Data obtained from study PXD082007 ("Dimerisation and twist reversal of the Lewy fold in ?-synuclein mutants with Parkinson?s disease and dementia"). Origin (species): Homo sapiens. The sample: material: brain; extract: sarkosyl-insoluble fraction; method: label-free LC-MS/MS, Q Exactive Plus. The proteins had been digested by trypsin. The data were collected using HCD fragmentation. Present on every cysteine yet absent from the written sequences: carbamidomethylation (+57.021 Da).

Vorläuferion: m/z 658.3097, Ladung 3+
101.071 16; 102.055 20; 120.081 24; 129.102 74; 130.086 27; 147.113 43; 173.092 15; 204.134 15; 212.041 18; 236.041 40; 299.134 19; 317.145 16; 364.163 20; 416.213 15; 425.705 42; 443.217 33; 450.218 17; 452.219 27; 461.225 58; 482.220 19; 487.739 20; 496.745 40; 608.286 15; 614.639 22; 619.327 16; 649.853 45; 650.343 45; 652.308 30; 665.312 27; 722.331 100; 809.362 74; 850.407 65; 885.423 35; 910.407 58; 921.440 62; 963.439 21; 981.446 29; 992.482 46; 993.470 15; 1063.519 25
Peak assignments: 147.113 y1+ +K, 450.218 y4+ +SSE, 608.286 y6+ +SA, 665.312 y7+ +G, 722.331 y8+ +G, 809.362 y9+ +S, 910.407 y10+ +T, 981.446 y11+ +A, 850.407 b8+, 425.705 b8++, 921.440 b9+ +A, 461.225 b9++, 992.482 b10+ +A, 496.745 b10++, 1063.519 b11+ +A, 129.102 y1-H2O+, 130.086 y1-NH3+, 173.092 y3-H2O++, 963.439 y11-H2O+, 482.220 y11-H2O++, 452.219 b9-H2O++, 487.739 b10-H2O++, 652.308 p-H2O+++, 317.145 int(ATSG), 102.055 immonium E, 120.081 immonium F
Putative IDs: {"SVRGTSFDAAATSGGSASSEK": "firm, 99%"}
PTMs: none | Chemical formula: C79H129N25O34 | Mass error: -3.1 ppm | Bonds covered: 10 of 20 | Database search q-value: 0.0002 | From protein: Electron transfer flavoprotein subunit alpha, mitochondrial (ETFA, P13804) | Residues: 167-187 | Species: Homo sapiens | Observed mass: 1971.907 Da | Order taken from the database: S1-D8, S16-A17, S18-E20